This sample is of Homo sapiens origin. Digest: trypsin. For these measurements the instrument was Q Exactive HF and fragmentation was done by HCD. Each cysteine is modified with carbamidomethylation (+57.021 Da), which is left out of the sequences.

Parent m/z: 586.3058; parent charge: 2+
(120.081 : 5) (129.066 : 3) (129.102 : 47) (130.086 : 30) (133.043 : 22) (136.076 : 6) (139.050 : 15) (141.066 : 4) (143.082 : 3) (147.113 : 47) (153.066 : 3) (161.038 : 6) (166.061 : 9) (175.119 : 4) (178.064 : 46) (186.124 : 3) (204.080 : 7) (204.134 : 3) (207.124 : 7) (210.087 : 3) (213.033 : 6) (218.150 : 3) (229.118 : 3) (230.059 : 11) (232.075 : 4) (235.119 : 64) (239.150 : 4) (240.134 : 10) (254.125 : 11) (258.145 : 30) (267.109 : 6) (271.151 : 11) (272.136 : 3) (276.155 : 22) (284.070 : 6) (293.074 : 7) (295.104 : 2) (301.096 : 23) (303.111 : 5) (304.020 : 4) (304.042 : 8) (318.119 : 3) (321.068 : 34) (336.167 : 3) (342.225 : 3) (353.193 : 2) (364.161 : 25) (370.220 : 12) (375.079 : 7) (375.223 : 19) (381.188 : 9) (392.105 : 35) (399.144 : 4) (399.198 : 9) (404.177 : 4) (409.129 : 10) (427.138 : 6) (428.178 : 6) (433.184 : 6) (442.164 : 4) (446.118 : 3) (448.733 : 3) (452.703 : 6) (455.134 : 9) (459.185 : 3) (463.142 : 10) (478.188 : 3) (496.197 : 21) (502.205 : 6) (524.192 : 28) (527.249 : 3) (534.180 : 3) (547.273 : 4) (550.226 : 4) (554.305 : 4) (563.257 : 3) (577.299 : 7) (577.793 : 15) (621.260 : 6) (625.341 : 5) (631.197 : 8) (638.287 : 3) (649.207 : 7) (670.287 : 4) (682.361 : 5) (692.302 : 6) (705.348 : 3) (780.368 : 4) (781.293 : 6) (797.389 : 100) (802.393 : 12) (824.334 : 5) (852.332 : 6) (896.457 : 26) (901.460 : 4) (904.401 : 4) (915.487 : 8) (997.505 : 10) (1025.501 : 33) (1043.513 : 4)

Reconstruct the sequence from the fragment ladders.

The 2+ precursor ion, m/z 586.3058, has neutral mass 1170.597 Da.

The y series goes from the C-terminus, and its starting value is water plus a proton (19.018):
y1 147.113: +128.095 = K
y2 276.155: +129.042 = E
y3 375.223: +99.068 = V
y5 547.273: +172.050 = a mass that would fit D + G
y? 802.393: +255.120 = unidentified residues
y? 901.460: +99.067 = V
Last y ion to whole peptide (MH+): 270.14 = a mass that would fit N + R

The b series goes from the N-terminus, and its starting value is a proton (1.007):
b2 271.151: +270.144 = a mass that would fit N + R
b3 370.220: +99.069 = V
b5 554.305: +184.085 = a mass that would fit P + S
b6 625.341: +71.036 = A
b7 682.361: +57.020 = G
b8 797.389: +115.028 = D
b9 896.457: +99.068 = V
b10 1025.501: +129.044 = E
Difference between MH+ less water and the last b ion: 128.09 = K

The steps fix <gap 270.144>V<gap 184.085>AGDVEK, where a mass stands for residues that they leave open.

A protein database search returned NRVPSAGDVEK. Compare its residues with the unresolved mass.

270.144 = NR (calculated 270.144)
184.085 = PS (calculated 184.085)
Its calculated mass is 1170.599 Da, and the precursor gives 1170.597.

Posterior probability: 99%
Peak assignments: y1 = 147.113, y2 = 276.155, y3 = 375.223, y5 = 547.273, y8 = 802.393, y9 = 901.460, b2 = 271.151, b3 = 370.220, b5 = 554.305, b6 = 625.341, b7 = 682.361, b8 = 797.389, b8^2 = 399.198, b9 = 896.457, b9^2 = 448.733, b10 = 1025.501, y1-H2O = 129.102, y1-NH3 = 130.086, y2-H2O = 258.145, b2-NH3 = 254.125, b3-NH3 = 353.193, b8-NH3 = 780.368, a3 = 342.225, a10 = 997.505, p-H2O^2 = 577.299, p-NH3^2 = 577.793, int(PSAGD) = 428.178, int(PSAGDV) = 527.249